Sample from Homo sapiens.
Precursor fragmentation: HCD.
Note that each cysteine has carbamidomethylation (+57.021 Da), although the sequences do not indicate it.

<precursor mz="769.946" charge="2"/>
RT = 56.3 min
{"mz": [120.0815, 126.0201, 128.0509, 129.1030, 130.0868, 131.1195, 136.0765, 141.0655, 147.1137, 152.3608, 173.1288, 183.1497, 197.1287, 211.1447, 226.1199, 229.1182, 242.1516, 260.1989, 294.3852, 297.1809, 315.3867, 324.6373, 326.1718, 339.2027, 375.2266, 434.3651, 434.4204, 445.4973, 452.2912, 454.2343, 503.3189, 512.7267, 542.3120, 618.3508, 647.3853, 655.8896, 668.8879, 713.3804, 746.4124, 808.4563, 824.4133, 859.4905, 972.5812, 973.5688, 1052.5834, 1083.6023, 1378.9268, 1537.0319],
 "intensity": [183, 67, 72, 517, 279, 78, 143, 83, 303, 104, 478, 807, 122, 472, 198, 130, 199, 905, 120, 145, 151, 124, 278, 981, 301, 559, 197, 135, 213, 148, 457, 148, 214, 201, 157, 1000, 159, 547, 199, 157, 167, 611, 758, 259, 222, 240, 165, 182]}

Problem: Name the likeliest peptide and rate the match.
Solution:
  IDPLQLLQDKDLK: 99%

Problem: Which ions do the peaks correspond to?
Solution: y11++ (655.89), internal-PLQ (339.20), y2+ (260.20), internal-PL-CO (183.15), y8+ (972.58), y7+ (859.49), y1-H2O+ (129.10), internal-PL (211.14), y4+ (503.32), y1+ (147.11), y3+ (375.23), y1-NH3+ (130.09), b3+ (326.17), y9-NH3+ (1083.60), y9-NH3++ (542.31), internal-PLQL (452.29), y5+ (618.35), internal-LQ (242.15), y6+ (746.41), y11-NH3++ (647.39), internal-DPLQ (454.23), b2+ (229.12)

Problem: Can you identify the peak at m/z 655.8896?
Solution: What appears at m/z 655.8896 is y11++, namely the last 11 residues (PLQLLQDKDLK), charge 2+.

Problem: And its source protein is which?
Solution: Endophilin-A3 (SH3GL3, Q99963), residues 140 to 152.

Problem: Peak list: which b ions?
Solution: b2 and b3.